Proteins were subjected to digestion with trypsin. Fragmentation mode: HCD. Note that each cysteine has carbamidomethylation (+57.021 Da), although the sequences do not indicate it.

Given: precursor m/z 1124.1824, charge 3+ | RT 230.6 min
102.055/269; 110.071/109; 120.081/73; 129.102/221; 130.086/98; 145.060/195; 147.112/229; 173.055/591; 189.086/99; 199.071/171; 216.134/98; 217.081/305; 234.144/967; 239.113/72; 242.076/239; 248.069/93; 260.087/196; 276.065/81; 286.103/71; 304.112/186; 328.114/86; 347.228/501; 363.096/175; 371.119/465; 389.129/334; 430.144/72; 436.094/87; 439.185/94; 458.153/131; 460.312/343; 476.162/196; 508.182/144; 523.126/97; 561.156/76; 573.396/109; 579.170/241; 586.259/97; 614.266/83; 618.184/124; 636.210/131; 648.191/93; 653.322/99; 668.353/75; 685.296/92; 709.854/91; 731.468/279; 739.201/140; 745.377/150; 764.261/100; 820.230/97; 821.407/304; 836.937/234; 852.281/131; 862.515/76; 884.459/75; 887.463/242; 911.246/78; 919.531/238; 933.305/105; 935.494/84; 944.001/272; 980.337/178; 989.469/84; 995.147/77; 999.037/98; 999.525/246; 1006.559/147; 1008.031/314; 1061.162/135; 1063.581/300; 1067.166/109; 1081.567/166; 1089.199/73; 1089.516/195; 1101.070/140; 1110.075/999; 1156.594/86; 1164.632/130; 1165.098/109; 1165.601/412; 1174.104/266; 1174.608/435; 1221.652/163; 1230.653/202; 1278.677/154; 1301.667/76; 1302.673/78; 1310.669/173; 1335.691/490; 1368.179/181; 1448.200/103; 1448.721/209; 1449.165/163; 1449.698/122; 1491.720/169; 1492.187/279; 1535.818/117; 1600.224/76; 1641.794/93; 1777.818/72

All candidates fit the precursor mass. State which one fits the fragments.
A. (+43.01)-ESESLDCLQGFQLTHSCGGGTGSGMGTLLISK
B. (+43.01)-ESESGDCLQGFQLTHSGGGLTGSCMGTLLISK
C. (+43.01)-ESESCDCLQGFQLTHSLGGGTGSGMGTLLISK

Candidate C. Matched b and y ions by option: 21 for A, 13 for B and 33 for C.

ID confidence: 99%
Peak assignments: imm(E) = 102.055 | imm(H) = 110.071 | imm(F) = 120.081 | y1-H2O = 129.102 | y1-NH3 = 130.086 | a1 = 145.060 | y1 = 147.112 | b1 = 173.055 | SE-CO internal = 189.086 | SE-H2O internal = 199.071 | y2-H2O = 216.134 | SE internal = 217.081 | y2 = 234.144 | TH internal = 239.113 | b2-H2O = 242.076 | SC internal = 248.069 | b2 = 260.087 | CD internal = 276.065 | SES-H2O internal = 286.103 | SES internal = 304.112 | y3 = 347.228 | SCD internal = 363.096 | b3-H2O = 371.119 | b3 = 389.129 | CDC internal = 436.094 | b4-H2O = 458.153 | y4 = 460.312 | b4 = 476.162 | SCDC internal = 523.126 | y5 = 573.396 | b5-H2O = 618.184 | y15++ = 668.353 | y7 = 731.468 | y18++ = 836.937 | y8 = 862.515 | y19++ = 887.463 | b7 = 911.246 | y9 = 919.531 | y20-NH3++ = 935.494 | y20++ = 944.001 | y21-H2O++ = 999.037 | y21-NH3++ = 999.525 | y10 = 1006.559 | y21++ = 1008.031 | y11 = 1063.581 | y22++ = 1081.567 | y23-H2O++ = 1101.070 | y23++ = 1110.075 | y12 = 1164.632 | y24-H2O++ = 1165.098 | y24-NH3++ = 1165.601 | y24++ = 1174.104 | y24++ 13C = 1174.608 | y13 = 1221.652 | y25++ = 1230.653 | y14 = 1278.677 | y26-H2O++ = 1301.667 | y26++ = 1310.669 | y15 = 1335.691 | y27++ = 1368.179 | y28++ = 1448.200 | y29++ = 1491.720 | y17 = 1535.818